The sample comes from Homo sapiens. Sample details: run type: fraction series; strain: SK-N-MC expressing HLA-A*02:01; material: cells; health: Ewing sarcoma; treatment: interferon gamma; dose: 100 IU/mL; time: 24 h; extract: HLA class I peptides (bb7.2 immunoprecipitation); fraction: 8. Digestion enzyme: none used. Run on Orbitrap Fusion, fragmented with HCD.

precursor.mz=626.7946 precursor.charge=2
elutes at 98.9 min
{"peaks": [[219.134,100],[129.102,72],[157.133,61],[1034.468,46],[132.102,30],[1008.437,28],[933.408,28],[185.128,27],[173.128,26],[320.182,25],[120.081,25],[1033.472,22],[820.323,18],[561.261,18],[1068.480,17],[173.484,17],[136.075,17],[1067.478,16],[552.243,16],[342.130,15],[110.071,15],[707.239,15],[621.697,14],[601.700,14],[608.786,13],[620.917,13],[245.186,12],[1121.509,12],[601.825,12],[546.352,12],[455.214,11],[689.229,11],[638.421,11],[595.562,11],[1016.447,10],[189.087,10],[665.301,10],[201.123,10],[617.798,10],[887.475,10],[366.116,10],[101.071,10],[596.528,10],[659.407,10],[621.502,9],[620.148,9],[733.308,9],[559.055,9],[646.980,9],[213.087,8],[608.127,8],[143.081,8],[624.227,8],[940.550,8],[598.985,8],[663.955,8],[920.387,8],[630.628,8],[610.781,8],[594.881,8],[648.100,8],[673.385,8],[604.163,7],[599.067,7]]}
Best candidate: SMM[Oxidation]PDELLTSL
Match confidence: 55%
Competing matches: SM[Oxidation]MPDELLTSL 40%
Positional isomers that this scan does not fully resolve.
From protein: CASP8-associated protein 2 (CASP8AP2, Q9UKL3) | Protein positions: 1559-1569 | Protein's organism: Homo sapiens | Measured neutral mass: 1251.575 Da
Explained peaks for the leading candidate: y2 (219.134); y1 (132.102); b8 (933.408); y3 (320.182); b7 (820.323); int. PDE (342.130); b6 (707.239); y5 (546.352); int. PDEL (455.214); b6-H2O (689.229); b9-H2O (1016.447); y2-H2O (201.123); y8 (887.475); b3 (366.116)